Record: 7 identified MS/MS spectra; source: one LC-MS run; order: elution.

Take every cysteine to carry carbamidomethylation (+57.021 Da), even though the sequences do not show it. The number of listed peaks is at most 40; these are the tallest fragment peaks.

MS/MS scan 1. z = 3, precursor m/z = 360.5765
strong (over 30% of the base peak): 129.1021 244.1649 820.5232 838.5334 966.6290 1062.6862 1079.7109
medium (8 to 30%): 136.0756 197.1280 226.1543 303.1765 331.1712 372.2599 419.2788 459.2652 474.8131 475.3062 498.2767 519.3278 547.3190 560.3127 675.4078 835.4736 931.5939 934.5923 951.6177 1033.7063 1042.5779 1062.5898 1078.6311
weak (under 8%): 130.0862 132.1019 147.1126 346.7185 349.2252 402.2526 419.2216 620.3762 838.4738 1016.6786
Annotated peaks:
132.1019 y1
226.1543 b2
346.7185 b6²⁺
402.2526 b7-NH3²⁺
474.8131 b8²⁺
675.4078 b6-NH3
820.5232 b7
931.5939 b8-NH3
934.5923 y8-NH3
951.6177 y8
1079.7109 prec
Putative peptide: KPRGRPKKL
Certainty: 99%
Other possibilities: none found

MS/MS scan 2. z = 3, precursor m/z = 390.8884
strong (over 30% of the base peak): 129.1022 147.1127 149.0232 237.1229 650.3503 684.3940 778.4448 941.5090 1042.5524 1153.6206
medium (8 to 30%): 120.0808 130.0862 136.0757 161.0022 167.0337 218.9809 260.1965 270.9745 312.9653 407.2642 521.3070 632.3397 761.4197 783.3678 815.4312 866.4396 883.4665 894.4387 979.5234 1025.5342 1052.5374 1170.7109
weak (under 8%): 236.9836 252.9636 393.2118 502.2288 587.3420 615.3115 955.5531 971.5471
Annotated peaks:
120.0808 imm F
129.1022 y1-H2O
130.0862 y1-NH3
136.0757 imm Y
147.1127 y1
260.1965 y2
393.2118 b3
407.2642 y3
521.3070 b4
632.3397 b5-H2O
650.3503 b5
761.4197 y6-NH3
778.4448 y6
894.4387 b7-NH3
941.5090 y7
1025.5342 y8-NH3
1042.5524 y8
Putative peptide: KTYKENFLK
Certainty: 99%
Other possibilities: none found

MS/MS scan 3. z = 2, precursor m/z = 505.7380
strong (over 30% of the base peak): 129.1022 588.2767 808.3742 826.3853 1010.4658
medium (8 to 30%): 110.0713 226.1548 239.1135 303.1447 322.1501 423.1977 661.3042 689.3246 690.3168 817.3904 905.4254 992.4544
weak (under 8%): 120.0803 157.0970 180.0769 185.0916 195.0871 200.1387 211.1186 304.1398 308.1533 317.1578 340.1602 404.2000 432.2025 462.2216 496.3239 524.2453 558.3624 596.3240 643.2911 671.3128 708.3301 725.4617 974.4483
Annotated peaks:
110.0713 imm H
120.0803 imm F
157.0970 a2
185.0916 b2
211.1186 internal HT-CO
239.1135 internal HT
303.1447 y2
322.1501 b3
423.1977 b4
462.2216 y8²⁺
588.2767 y5
671.3128 y6-H2O
689.3246 y6
690.3168 b7-H2O
708.3301 b7
808.3742 y7-H2O
826.3853 y7
905.4254 y8-H2O
1010.4658 prec
Putative peptide: SPHTPSTHF
Certainty: 99%
Other possibilities: none found

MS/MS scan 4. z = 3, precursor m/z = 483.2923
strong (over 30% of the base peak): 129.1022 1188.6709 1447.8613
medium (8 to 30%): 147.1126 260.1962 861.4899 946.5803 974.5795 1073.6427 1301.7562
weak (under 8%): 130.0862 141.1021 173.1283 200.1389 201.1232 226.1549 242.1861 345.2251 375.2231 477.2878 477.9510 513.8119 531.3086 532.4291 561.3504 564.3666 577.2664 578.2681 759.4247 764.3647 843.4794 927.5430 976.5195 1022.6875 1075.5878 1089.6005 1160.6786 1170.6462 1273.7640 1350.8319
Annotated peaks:
129.1022 y1-H2O
130.0862 y1-NH3
147.1126 y1
242.1861 y2-H2O
260.1962 y2
345.2251 b5²⁺
375.2231 y3
477.2878 prec-H2O³⁺
561.3504 b4
759.4247 y7
843.4794 b7-H2O
861.4899 b7
946.5803 a8
974.5795 b8
1073.6427 b9
1160.6786 a10
1188.6709 b10
1273.7640 a11
1301.7562 b11
1447.8613 prec
Putative peptide: RIYKKGDIVDIK
Certainty: 99%
Other possibilities: none found

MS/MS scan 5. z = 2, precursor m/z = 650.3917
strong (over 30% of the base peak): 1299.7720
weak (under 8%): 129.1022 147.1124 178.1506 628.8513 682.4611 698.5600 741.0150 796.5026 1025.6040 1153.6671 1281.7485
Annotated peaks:
129.1022 y1-H2O
147.1124 y1
682.4611 b6
796.5026 b7
1025.6040 b9
1153.6671 b10
1299.7720 prec
Putative peptide: RVLTVINQTQK
Certainty: 90%
Other possibilities: none found

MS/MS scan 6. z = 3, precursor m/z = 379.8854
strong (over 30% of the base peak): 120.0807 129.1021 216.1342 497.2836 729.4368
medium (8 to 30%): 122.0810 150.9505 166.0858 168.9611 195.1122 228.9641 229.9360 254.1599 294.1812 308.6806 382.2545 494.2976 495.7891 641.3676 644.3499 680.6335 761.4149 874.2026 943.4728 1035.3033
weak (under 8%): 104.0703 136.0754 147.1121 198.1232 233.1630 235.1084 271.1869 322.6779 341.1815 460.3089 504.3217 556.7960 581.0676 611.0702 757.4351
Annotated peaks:
120.0807 imm F
166.0858 y1
254.1599 b2
294.1812 y2
322.6779 b5²⁺
341.1815 internal PKD
382.2545 b3
494.2976 y4
497.2836 b4
641.3676 y5
644.3499 b5
729.4368 a6
757.4351 b6
Putative peptide: RPKDFLSKF
Certainty: 99%
Other possibilities: none found

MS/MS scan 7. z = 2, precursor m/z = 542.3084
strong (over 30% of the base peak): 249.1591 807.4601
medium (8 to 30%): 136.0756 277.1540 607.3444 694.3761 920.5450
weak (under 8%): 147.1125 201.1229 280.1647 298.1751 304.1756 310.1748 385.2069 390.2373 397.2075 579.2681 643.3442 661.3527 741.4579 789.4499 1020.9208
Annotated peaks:
136.0756 imm Y
147.1125 y1
201.1229 internal LS
249.1591 a2
277.1540 b2
280.1647 internal LSP-H2O
298.1751 internal LSP
304.1756 y5²⁺
310.1748 y2
385.2069 internal SPLS
390.2373 b3
397.2075 y3
607.3444 y5
694.3761 y6
789.4499 y7-H2O
807.4601 y7
920.5450 y8
Putative peptide: YILSPLSYK
Certainty: 99%
Other possibilities: none found

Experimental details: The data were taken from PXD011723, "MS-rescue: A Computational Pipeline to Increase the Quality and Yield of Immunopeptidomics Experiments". Sample origin: Homo sapiens. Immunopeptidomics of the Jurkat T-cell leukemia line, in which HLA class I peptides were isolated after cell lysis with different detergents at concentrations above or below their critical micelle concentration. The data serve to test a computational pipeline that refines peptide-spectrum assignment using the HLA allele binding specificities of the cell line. No protease digestion was performed before the peptides were measured. What were the spectra measured on? Orbitrap Fusion Lumos.